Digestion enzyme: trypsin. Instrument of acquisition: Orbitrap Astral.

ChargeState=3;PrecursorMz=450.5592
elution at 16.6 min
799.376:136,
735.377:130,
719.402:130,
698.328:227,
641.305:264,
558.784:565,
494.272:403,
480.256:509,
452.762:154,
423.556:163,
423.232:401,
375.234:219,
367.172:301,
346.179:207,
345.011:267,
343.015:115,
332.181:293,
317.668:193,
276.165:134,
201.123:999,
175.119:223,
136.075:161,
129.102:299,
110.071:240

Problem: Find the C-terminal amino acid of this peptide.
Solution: Arginine, i.e. R.

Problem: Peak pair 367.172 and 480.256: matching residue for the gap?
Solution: It works out to 113.084, which fits leucine or isoleucine (L/I) (residue mass 113.084).

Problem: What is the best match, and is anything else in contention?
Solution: HASAIATGM[+15.9949]AFTR (0.99)

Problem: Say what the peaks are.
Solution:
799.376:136 y7,
735.377:130 y7-CH4SO,
719.402:130 ?,
698.328:227 y6,
641.305:264 y5,
558.784:565 ?,
494.272:403 y4,
480.256:509 b5,
452.762:154 ?,
423.556:163 ?,
423.232:401 y3,
375.234:219 ?,
367.172:301 b4,
346.179:207 b8-H2O²⁺,
345.011:267 ?,
343.015:115 ?,
332.181:293 ?,
317.668:193 b7-H2O²⁺,
276.165:134 y2,
201.123:999 ?,
175.119:223 y1,
136.075:161 ?,
129.102:299 ?,
110.071:240 Imm-H

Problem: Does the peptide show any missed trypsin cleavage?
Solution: None.

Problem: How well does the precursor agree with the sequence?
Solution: The mass error is 0.0 ppm, as the calculated m/z is 450.5592.

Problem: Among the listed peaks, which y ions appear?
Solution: y1, y2, y3, y4, y5, y6 and y7.

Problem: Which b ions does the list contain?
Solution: b4 and b5.